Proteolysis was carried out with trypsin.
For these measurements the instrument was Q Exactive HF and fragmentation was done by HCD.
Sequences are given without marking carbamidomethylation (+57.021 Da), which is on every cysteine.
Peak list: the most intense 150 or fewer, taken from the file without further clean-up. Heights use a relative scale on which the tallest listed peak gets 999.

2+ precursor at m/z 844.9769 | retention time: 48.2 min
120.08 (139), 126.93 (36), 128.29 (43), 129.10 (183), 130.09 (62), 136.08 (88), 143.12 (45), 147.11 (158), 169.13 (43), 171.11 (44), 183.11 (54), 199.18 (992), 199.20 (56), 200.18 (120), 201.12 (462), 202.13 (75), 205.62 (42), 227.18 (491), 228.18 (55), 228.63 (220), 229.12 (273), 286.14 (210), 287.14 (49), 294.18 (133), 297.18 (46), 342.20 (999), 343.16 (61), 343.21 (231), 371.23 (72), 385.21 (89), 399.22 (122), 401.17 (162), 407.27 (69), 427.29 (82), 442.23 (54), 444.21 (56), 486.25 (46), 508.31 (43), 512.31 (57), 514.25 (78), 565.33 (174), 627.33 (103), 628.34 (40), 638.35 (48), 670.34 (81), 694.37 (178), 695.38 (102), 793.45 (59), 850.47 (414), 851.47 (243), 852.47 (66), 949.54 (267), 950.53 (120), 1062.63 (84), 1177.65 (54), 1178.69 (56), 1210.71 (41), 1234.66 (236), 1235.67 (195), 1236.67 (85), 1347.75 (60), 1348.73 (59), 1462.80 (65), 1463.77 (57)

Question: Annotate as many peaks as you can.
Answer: 147.11 (y1+), 294.18 (y2+), 407.27 (y3+), 508.31 (y4+), 565.33 (y5+), 694.37 (y6+), 793.45 (y7+), 850.47 (y8+), 949.54 (y9+), 1062.63 (y10+), 1177.65 (y11+), 1234.66 (y12+), 1347.75 (y13+), 1462.80 (y14+), 227.18 (b2+), 342.20 (b3+), 512.31 (b5+), 627.33 (b6+), 129.10 (y1-H2O+), 130.09 (y1-NH3+), 199.18 (a2+), 143.12 (int(IG-CO)), 171.11 (int(IG)), 201.12 (int(LD-CO)), 229.12 (int(LD)), 286.14 (int(DIG)), 343.16 (int(GVEG)), 385.21 (int(GDIV)), 399.22 (int(LDIG)), 401.17 (int(DIGD)), 120.08 (imm(F)), 200.18 (a2+ isotope), 202.13 (int(LD-CO) isotope), 228.18 (b2+ isotope), 287.14 (int(DIG) isotope), 343.21 (b3+ isotope), 628.34 (b6+ isotope), 851.47 (y8+ isotope), 852.47 (y8+ 2nd isotope), 950.53 (y9+ isotope), 1235.67 (y12+ isotope), 1236.67 (y12+ 2nd isotope)

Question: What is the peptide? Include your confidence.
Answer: LLDIGDIVGVEGTLFK - high, 99%

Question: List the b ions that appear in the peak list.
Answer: b2, b3, b5 and b6.

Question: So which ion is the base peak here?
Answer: The signal at m/z 342.20 corresponds to b3+, namely the first 3 residues (LLD), charge 1+.

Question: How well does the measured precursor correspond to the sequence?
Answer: The error is -0.2 ppm relative to the theoretical m/z of 844.9771.